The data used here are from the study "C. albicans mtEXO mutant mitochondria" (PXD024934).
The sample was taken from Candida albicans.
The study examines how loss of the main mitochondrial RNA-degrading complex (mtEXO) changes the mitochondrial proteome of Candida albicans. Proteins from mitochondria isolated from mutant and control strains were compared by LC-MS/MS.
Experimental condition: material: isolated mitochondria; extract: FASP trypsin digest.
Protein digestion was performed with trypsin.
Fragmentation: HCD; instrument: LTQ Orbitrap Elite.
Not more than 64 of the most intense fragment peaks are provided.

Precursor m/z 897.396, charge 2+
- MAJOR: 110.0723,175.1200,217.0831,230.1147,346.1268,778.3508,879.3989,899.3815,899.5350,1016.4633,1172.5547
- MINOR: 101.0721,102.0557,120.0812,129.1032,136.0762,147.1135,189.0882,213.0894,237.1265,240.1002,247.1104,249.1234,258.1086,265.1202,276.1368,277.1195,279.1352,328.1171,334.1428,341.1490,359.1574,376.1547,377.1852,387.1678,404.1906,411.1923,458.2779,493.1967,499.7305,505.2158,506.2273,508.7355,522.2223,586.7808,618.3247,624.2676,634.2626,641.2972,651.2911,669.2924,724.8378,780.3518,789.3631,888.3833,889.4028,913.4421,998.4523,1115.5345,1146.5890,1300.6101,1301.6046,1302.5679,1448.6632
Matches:
  SEEFEGVHTC[Carbamidomethyl]TLNDR, probability 0.99
Modifications: carbamidomethylation on C10; Formula: C73H112N22O29S; Bonds covered: 11 of 14; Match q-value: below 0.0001; Protein match: 5'-AMP-activated protein kinase subunit gamma (SNF4, A0A1D8PQA6); Protein's organism: Candida albicans; Observed mass: 1792.777 Da; Residues whose order the peaks leave open: S1-E2, T11-L12, N13-D14
Marked peaks:
imm E: 102.0557
imm H: 110.0723
imm F: 120.0812
y1+: 175.1200
a2+: 189.0882
b2+: 217.0831
internal-EF-CO: 249.1234
internal-EF: 277.1195
b3-H2O+: 328.1171
internal-FEG: 334.1428
b3+: 346.1268
y3-NH3+: 387.1678
y3+: 404.1906
b4+: 493.1967
y8-H2O++: 499.7305
y8++: 508.7355
y10++: 586.7808
y5+: 618.3247
y12++: 724.8378
y6+: 778.3508
y13-H2O++: 780.3518
y13++: 789.3631
y7+: 879.3989
prec-H2O++: 888.3833
y8-H2O+: 998.4523
y8+: 1016.4633
y9+: 1115.5345
y10+: 1172.5547
y11+: 1301.6046
y12+: 1448.6632